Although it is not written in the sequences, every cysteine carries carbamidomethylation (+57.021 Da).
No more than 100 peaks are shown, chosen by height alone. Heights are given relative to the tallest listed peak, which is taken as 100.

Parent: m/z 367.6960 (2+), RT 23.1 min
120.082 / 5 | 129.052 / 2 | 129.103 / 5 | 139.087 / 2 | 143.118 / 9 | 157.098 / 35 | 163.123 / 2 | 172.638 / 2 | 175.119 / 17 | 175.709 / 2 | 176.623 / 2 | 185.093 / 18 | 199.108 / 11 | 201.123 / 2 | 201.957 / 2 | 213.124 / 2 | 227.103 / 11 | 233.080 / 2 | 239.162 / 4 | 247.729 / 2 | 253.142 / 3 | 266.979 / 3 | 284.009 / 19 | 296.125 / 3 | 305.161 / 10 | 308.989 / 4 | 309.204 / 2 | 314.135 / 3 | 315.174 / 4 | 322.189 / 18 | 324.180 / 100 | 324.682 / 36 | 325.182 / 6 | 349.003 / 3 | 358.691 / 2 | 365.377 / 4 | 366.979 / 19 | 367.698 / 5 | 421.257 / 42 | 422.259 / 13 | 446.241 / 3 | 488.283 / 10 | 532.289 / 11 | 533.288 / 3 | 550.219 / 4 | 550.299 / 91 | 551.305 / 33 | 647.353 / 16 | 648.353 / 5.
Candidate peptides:
- SPEVFR (0.99)
Elemental formula: C33H51N9O10
Monoisotopic mass: 733.3759 Da
Precursor mass error: +2.1 ppm
Explained intensity: 81%
Bond coverage: 5 of 5
Protein match: Chromosome transmission fidelity protein 18 homolog (CHTF18, Q8WVB6)
Residues: 405-410
Species: Homo sapiens
Assignments: 175.12 = y1, 322.19 = y2, 421.26 = y3, 550.30 = y4, 647.35 = y5, 324.18 = y5++, 185.09 = b2, 314.14 = b3, 305.16 = y2-NH3, 532.29 = y4-H2O, 315.17 = y5-H2O++, 296.13 = b3-H2O, 157.10 = a2, 358.69 = prec-H2O++, 367.70 = prec++, 199.11 = internal PE-CO, 227.10 = internal PE, 120.08 = imm(F), 324.68 = y5++ isotope, 325.18 = y5++ 2nd isotope, 422.26 = y3 isotope, 533.29 = y4-H2O isotope, 551.31 = y4 isotope, 648.35 = y5 isotope

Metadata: The biological material was derived from Homo sapiens. Enzymatic digestion was performed using trypsin. The technique used to fragment the peptides was HCD.